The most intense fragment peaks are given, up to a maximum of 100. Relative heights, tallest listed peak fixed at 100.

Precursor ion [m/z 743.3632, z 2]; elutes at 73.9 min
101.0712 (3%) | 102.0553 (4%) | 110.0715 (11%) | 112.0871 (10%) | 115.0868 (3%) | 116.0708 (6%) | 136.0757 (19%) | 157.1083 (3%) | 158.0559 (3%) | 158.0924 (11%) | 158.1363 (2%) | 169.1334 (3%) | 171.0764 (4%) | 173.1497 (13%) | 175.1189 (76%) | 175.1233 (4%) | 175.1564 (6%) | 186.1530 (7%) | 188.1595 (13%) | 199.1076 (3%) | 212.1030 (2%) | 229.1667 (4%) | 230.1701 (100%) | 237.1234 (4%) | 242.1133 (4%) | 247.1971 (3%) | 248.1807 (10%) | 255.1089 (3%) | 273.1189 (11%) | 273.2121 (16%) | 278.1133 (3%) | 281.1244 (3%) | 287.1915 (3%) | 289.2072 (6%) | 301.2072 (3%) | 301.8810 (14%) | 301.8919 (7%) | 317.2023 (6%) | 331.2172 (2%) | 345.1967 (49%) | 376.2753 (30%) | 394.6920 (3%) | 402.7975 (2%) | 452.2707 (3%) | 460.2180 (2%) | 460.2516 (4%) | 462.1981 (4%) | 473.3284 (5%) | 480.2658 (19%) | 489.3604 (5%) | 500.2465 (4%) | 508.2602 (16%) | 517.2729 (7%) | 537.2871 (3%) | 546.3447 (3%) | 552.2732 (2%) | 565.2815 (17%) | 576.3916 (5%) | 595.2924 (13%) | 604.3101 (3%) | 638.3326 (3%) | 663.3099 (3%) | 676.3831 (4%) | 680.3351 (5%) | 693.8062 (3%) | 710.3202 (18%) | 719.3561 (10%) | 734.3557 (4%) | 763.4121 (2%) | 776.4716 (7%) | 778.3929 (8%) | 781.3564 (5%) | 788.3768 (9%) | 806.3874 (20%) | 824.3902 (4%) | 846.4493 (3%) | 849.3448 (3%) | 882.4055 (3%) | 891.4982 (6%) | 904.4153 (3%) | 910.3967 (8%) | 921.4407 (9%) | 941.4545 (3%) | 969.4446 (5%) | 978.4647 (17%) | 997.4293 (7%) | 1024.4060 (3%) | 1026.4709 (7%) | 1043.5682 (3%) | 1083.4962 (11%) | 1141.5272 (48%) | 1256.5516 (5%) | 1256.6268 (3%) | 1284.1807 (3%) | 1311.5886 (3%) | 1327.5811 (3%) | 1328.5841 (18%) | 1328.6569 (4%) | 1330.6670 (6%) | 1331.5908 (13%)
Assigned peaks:
| m/z | ion |
|---|---|
| 175.1189 | y1+ |
| 460.2516 | y4+ |
| 517.2729 | y5+ |
| 680.3351 | y6+ |
| 824.3902 | y8+ |
| 921.4407 | y9+ |
| 978.4647 | y10+ |
| 1141.5272 | y11+ |
| 345.1967 | b1+ |
| 508.2602 | b2+ |
| 565.2815 | b3+ |
| 719.3561 | b5+ |
| 806.3874 | b6+ |
| 969.4446 | b7+ |
| 1026.4709 | b8+ |
| 1083.4962 | b9+ |
| 157.1083 | y1-H2O+ |
| 158.0924 | y1-NH3+ |
| 273.1189 | y2-NH3+ |
| 500.2465 | y5-NH3+ |
| 663.3099 | y6-NH3+ |
| 904.4153 | y9-NH3+ |
| 788.3768 | b6-H2O+ |
| 317.2023 | a1+ |
| 480.2658 | a2+ |
| 537.2871 | a3+ |
| 778.3929 | a6+ |
| 941.4545 | a7+ |
| 734.3557 | p-H2O++ |
| 212.1030 | int. GPG |
| 242.1133 | int. PGS |
| 278.1133 | int. YGG |
| 462.1981 | int. PGSYG |
| 112.0871 | imm R-NH3 |
| 136.0757 | imm Y |
| 230.1701 | intact tag |
Call: [TMT6plex]-DYGPGSYGGLDR
Confidence: near certain
Mods: a TMT 6/10/11-plex tag on the N-terminus
Molecular formula: C62[13C]4H97N16[15N]O22
Error: +1.3 ppm
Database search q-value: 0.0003
Neutral mass: 1484.712 Da

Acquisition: Species: Mus musculus. Conditions of this sample: material: heart; mixed conditions: sexes and strains or genotypes in one TMT set; fraction: 3. Proteolysis: trypsin. The peptide ions were fragmented by HCD; the mass spectrometer was Q Exactive HF.